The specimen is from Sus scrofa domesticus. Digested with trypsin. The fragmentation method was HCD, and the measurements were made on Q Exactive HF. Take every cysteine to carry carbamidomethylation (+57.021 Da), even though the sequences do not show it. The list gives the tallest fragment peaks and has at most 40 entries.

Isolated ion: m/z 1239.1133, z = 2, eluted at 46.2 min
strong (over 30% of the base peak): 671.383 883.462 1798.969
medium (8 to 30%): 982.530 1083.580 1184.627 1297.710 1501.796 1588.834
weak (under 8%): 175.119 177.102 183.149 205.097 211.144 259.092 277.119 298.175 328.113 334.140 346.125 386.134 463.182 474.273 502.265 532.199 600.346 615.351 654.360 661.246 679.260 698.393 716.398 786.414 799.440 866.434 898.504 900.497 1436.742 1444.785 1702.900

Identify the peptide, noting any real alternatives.
GFEESEPLSGFLTTVPDGPTQLR
Match confidence: 0.99
Next best: nothing close

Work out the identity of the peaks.
883.462	y(8)
671.383	y(6)
1798.969	y(17)
1184.627	y(11)
1501.796	y(14)
1588.834	y(15)
1083.580	y(10)
982.530	y(9)
1297.710	y(12)
259.092	EE internal
615.351	PLSGFL internal
1444.785	y(13)
502.265	PLSGF internal
177.102	a(2)
205.097	b(2)
334.140	b(3)
298.175	PLS internal
463.182	b(4)
183.149	PL-CO internal
328.113	EES-H2O internal
175.119	y(1)
277.119	FE internal
866.434	y(8)-NH3
532.199	b(5)-H2O
211.144	PL internal
661.246	b(6)-H2O
679.260	b(6)
654.360	y(6)-NH3
786.414	y(7)
346.125	EES internal

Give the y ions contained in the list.
y1, y6, y7, y8, y9, y10, y11, y12, y13, y14, y15 and y17.

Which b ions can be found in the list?
b2, b3, b4 and b6.